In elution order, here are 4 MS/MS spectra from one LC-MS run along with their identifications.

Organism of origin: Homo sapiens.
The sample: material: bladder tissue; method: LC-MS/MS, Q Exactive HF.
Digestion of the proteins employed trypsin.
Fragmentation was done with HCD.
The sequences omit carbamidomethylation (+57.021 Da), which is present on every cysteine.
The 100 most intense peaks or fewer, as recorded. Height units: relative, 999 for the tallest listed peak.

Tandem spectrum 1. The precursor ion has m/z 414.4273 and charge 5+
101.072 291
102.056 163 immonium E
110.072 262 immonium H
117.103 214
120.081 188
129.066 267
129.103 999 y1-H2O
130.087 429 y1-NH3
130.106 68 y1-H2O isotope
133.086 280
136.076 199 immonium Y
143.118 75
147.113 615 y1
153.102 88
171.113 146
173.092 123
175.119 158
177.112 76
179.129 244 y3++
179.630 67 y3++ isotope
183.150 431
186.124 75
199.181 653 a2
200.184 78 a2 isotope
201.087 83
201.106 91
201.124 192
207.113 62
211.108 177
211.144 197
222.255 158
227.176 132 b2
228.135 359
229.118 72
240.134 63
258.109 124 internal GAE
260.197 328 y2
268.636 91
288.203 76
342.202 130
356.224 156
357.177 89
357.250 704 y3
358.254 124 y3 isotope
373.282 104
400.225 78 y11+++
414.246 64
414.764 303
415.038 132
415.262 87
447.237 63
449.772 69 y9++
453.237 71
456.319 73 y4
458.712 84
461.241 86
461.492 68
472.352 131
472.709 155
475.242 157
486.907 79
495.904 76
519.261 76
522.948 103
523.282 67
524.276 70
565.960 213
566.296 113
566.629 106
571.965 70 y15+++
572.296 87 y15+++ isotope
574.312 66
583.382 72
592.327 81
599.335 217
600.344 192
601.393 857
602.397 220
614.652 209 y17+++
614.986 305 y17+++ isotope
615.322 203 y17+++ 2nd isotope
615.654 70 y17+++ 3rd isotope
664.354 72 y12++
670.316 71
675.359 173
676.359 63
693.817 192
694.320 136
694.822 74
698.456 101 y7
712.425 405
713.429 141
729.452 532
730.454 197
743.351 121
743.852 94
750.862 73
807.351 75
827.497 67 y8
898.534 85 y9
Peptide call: LLGAEEKEYHAEGGKVPIK (almost certain, 99%)
Modified residues: none | Chemical formula: C93H150N24O29

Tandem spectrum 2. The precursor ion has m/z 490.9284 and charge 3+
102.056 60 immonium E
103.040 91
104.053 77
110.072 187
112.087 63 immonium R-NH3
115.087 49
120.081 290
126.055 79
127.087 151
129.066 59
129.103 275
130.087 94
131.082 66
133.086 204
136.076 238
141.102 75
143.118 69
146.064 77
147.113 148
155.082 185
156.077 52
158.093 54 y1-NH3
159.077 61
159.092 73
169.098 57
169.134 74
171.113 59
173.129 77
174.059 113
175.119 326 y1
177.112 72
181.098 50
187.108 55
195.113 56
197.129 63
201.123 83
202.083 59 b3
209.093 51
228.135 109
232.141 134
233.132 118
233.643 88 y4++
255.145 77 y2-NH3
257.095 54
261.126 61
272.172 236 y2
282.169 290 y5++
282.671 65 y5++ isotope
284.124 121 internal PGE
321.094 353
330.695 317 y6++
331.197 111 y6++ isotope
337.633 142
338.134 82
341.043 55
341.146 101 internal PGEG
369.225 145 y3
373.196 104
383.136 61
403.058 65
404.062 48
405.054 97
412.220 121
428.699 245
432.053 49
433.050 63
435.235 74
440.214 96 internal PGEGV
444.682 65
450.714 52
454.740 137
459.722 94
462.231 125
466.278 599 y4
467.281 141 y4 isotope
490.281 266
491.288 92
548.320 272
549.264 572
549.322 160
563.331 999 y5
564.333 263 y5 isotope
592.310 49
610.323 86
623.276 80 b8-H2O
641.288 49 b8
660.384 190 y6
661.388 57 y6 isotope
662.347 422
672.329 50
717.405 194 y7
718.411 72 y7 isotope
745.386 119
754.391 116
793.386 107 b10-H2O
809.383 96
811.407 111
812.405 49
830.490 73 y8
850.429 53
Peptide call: GGSPGEGVLGPPPPPR (almost certain, 99%)
Modified residues: none | Chemical formula: C65H103N19O20

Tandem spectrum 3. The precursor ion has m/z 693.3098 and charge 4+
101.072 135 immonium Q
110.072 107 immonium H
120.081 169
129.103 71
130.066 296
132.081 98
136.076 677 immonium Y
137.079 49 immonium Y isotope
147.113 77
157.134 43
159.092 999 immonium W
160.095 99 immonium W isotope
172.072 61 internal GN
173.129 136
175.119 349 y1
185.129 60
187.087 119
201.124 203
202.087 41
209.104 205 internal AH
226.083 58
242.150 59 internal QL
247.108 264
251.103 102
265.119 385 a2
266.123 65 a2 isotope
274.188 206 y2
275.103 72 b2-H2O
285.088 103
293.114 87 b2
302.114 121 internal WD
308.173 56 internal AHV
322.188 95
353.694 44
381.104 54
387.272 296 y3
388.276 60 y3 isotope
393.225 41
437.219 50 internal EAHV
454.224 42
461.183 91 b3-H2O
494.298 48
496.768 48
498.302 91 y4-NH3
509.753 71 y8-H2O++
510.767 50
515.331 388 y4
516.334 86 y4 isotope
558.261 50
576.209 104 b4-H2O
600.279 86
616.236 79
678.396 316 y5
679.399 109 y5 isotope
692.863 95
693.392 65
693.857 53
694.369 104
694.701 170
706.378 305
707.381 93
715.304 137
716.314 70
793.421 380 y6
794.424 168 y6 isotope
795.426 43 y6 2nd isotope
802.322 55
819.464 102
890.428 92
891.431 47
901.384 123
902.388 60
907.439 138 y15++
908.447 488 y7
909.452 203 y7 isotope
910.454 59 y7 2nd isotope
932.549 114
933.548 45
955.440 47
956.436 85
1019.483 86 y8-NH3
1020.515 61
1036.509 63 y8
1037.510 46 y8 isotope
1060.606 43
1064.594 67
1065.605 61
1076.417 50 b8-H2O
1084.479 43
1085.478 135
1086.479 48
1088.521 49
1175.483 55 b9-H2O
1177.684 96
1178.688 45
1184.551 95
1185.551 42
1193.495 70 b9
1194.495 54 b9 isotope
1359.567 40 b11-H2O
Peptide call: EYWDYEAHVPSWGNQDDYQLVR (almost certain, 99%)
Modified residues: none | Chemical formula: C126H168N32O40

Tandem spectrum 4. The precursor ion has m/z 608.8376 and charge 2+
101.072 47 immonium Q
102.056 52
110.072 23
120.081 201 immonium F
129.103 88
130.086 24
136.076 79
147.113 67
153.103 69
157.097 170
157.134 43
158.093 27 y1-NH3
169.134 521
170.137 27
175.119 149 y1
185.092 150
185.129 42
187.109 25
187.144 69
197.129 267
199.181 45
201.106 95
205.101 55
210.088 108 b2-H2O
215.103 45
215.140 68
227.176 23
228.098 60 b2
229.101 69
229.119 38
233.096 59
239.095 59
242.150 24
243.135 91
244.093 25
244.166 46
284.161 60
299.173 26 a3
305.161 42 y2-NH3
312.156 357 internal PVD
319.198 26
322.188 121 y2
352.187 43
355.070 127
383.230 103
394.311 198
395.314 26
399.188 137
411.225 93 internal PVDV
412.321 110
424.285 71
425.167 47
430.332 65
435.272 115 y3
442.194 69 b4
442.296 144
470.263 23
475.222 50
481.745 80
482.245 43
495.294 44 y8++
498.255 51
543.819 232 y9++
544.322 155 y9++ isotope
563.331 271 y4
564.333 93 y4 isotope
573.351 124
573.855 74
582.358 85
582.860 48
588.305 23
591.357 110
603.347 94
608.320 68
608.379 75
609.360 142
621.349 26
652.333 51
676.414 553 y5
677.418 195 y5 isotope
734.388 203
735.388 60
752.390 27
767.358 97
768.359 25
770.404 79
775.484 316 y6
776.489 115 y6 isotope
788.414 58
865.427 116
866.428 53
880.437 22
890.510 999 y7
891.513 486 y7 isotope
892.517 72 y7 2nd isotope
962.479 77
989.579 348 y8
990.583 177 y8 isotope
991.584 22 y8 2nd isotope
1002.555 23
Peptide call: [Carbamyl]-SPVDVLQIFR (almost certain, 99%)
Modified residues: carbamylation on the N-terminus | Chemical formula: C55H89N15O16